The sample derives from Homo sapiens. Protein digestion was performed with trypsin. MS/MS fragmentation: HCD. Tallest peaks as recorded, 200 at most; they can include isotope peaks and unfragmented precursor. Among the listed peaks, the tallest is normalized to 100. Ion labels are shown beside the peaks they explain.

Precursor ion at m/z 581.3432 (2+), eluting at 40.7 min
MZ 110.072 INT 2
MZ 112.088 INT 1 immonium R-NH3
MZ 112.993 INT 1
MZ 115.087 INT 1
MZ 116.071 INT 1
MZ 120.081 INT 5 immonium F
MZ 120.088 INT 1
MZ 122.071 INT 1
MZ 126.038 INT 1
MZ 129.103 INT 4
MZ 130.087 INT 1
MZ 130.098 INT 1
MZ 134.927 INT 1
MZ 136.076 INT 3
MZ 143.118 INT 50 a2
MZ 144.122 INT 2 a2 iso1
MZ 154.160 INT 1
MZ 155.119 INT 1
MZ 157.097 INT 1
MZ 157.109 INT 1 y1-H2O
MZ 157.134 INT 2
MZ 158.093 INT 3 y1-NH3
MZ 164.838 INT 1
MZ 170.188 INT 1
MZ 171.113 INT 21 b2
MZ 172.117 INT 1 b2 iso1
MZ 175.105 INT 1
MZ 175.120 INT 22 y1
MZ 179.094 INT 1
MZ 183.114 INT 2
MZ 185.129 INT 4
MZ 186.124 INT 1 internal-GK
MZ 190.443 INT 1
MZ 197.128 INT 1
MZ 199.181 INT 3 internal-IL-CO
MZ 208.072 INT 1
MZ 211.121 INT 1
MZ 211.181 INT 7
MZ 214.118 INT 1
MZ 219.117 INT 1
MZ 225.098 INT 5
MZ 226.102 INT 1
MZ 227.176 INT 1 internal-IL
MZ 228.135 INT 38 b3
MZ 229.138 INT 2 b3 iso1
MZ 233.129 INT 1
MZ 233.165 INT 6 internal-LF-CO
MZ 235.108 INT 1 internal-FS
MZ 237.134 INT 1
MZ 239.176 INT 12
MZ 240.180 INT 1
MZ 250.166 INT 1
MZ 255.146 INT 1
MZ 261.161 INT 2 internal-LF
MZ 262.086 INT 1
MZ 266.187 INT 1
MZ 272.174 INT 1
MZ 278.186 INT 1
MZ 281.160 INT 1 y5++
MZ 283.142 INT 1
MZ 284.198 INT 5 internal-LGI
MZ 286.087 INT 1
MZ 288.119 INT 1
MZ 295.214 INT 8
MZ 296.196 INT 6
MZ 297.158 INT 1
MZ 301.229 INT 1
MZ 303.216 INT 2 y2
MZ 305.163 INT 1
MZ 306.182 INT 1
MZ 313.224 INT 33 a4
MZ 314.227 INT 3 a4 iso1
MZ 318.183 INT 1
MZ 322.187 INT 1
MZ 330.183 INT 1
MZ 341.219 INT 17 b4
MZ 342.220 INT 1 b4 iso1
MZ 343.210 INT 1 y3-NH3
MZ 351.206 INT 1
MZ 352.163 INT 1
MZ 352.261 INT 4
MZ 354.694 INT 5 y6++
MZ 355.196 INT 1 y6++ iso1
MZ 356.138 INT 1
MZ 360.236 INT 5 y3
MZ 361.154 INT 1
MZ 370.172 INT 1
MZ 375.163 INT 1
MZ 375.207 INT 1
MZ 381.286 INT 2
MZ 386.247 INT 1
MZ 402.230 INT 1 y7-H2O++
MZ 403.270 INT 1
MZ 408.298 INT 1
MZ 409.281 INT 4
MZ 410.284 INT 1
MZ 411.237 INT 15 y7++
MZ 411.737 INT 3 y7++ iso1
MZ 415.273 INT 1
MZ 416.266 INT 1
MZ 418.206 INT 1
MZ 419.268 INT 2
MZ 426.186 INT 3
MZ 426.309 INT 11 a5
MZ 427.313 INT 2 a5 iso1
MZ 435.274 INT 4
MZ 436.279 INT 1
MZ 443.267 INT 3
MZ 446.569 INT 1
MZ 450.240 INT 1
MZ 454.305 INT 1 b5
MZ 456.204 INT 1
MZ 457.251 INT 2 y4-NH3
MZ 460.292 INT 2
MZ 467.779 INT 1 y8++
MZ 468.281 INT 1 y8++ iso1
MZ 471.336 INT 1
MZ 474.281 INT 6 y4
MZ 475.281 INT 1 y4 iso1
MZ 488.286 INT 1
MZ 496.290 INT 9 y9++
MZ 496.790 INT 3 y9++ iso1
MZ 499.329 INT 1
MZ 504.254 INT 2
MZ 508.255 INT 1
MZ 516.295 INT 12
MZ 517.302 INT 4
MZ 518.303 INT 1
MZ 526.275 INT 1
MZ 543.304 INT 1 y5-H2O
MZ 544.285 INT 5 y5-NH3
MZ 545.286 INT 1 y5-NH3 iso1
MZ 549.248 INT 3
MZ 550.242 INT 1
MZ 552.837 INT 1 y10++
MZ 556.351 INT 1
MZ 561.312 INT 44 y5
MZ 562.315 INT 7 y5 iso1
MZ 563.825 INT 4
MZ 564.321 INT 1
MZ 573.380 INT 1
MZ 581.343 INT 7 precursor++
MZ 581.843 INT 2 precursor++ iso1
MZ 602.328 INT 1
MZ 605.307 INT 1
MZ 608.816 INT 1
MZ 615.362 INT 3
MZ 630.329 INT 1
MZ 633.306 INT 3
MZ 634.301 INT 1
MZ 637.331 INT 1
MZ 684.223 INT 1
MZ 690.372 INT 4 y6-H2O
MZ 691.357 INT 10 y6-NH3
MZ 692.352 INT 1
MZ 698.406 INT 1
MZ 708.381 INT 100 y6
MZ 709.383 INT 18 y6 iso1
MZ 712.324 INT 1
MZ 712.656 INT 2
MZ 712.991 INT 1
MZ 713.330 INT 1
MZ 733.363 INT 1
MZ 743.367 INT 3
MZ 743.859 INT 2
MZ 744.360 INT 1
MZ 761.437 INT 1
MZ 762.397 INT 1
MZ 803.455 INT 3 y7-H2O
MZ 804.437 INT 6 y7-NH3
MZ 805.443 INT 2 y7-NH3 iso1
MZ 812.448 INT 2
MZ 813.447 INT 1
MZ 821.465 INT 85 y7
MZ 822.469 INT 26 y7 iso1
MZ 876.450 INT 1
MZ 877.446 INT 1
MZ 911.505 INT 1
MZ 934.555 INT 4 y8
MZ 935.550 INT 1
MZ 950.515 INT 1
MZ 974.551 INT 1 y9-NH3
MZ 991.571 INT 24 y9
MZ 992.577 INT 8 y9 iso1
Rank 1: GLGILFSNGKR
Reliability: secure
Other candidates: n/a
Modified residues: none
Matched intensity: 78%
Backbone bonds with an ion: 10 of 10
Organism: Homo sapiens
Observed mass: 1160.672 Da